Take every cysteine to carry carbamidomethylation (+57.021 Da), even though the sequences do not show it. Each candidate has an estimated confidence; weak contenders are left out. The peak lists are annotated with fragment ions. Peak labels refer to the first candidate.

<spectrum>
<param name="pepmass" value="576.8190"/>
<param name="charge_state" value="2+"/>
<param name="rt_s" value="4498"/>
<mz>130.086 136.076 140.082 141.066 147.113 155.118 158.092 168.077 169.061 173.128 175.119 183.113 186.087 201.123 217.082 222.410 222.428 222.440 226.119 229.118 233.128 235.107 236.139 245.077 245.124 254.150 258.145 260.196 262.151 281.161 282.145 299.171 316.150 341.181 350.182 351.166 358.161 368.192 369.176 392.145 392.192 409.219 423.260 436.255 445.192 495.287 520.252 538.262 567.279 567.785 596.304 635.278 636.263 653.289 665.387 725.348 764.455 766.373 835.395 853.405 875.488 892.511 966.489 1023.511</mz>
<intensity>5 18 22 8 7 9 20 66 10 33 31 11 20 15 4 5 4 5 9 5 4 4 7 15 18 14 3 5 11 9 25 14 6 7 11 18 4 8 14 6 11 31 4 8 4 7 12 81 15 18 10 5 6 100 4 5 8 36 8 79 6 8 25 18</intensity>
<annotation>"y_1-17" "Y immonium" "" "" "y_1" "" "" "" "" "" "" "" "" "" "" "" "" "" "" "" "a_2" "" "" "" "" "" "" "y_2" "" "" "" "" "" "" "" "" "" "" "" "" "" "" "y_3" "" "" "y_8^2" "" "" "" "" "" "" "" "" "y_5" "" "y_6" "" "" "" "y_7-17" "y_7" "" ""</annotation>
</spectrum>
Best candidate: YPQVELYLK
Confidence in the match: 0.90
Modified residues: none
Elemental formula: C56H85N11O15
Monoisotopic mass: 1151.6227 Da
Precursor mass error: +0.7 ppm
Bond coverage: 7 of 8
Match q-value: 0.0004

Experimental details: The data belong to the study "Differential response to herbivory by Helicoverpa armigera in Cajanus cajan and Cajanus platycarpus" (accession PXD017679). In terms of species, the sample is from Cajanus cajan. Sample details: material: leaf. Proteolysis: trypsin. Instrument for these spectra: Q Exactive HF.